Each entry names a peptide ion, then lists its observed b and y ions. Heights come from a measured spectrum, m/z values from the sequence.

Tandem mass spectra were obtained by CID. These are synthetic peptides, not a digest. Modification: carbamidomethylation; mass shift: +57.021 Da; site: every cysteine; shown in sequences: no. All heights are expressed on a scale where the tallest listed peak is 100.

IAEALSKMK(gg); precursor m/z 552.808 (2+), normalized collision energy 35
185.128/19 b2,
261.156/15 y1,
304.165/8 y4++,
314.171/16 b3,
357.213/7 b7++,
360.707/2 y5++,
385.208/31 b4,
392.196/9 y2,
396.226/1 y6++,
422.733/22 b8++,
460.747/24 y7++,
496.266/52 y8++,
498.292/23 b5,
520.291/32 y3,
585.324/5 b6,
607.323/100 y4,
713.419/2 b7,
720.407/49 y5,
791.444/47 y6,
844.460/16 b8,
920.487/52 y7,
991.524/11 y8

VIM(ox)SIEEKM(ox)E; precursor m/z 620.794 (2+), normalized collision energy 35
213.160/10 b2,
295.096/18 y2,
360.195/21 b3,
423.191/27 y3,
441.200/2 y7++,
447.227/10 b4,
473.749/6 b8++,
514.717/65 y8++,
547.267/41 b9++,
552.233/32 y4,
560.311/25 b5,
571.259/12 y9++,
681.276/100 y5,
689.354/16 b6,
794.360/12 y6,
818.396/20 b7,
881.392/42 y7,
946.491/36 b8,
1028.427/44 y8,
1093.527/11 b9

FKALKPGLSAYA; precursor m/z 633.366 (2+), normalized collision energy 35
253.118/5 y2,
276.171/14 b2,
347.208/5 b3,
460.292/19 b4,
471.792/2 b9++,
495.785/4 y10++,
507.311/10 b10++,
524.271/2 y5,
559.832/13 y11++,
581.293/8 y6,
588.387/100 b5,
678.346/35 y7,
685.440/1 b6,
742.461/2 b7,
806.441/16 y8,
855.545/9 b8,
919.525/16 y9,
942.577/3 b9,
990.562/60 y10,
1013.614/13 b10

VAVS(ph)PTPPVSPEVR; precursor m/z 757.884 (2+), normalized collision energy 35
274.187/3 y2,
403.230/1 y3,
437.180/1 b4,
440.748/4 y8++,
500.283/8 y4,
539.798/2 y10++,
587.315/14 y5,
635.280/6 b6,
672.832/19 y12++,
686.383/1 y6,
708.350/100 y13++,
732.333/2 b7,
783.436/2 y7,
880.489/30 y8,
928.454/4 b9,
981.536/2 y9,
1015.486/2 b10,
1078.589/9 y10,
1245.588/2 y11

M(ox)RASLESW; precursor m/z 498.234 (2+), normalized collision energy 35
205.097/42 y1,
292.129/75 y2,
304.144/4 b2,
352.673/1 b6++,
375.181/3 b3,
396.189/7 b7++,
421.172/9 y3,
462.213/6 b4,
534.256/3 y4,
575.297/22 b5,
621.288/2 y5,
692.325/3 y6,
704.340/100 b6,
791.372/82 b7

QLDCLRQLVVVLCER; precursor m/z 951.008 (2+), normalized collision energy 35
464.192/3 y3,
577.276/4 y4,
613.340/2 b10++,
636.366/1 y10++,
676.345/7 y5,
692.908/3 y11++,
772.924/100 y12++,
775.413/8 y6,
786.393/3 b6,
830.437/13 y13++,
874.482/7 y7,
886.979/9 y14++,
914.451/3 b7,
987.566/5 y8,
1027.535/2 b8,
1115.624/8 y9,
1126.604/4 b9,
1225.672/4 b10,
1324.741/5 b11,
1437.825/3 b12,
1726.898/5 b14